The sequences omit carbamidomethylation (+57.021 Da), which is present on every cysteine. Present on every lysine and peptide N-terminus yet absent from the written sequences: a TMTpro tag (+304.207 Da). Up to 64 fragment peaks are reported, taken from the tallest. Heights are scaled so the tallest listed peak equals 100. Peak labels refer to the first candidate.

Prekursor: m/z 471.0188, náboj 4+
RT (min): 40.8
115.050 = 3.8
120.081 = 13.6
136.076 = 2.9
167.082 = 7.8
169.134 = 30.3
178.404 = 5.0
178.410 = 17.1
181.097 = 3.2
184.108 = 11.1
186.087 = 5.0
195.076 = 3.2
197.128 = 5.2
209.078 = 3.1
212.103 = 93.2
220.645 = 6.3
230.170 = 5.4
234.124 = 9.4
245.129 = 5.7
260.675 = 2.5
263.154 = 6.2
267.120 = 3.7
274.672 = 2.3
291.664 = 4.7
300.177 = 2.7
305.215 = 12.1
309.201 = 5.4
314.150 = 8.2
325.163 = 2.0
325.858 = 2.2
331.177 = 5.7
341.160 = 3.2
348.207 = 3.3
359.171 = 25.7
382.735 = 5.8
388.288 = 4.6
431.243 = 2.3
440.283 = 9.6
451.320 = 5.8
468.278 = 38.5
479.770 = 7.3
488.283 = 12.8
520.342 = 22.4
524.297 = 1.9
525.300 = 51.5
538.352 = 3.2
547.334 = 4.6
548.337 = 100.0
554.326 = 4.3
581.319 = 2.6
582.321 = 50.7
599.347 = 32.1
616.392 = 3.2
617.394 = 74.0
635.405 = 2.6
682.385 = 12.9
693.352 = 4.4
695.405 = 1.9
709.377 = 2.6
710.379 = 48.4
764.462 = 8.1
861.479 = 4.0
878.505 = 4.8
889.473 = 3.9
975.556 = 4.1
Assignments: -
Likeliest peptide: no reliable match

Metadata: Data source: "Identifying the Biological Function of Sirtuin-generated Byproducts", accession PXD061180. The sample originates from Homo sapiens. Sample details: strain: HCT116; material: cell lysate; extract: soluble fraction after 48-58 °C heat gradient; multiplexed treatments: water control, O-acetyl-ADP-ribose, ADP-ribose, nicotinamide, NAD, AMP (1 mM each). The proteins had been digested by trypsin. Note that the data were acquired on Orbitrap Fusion Lumos with HCD fragmentation.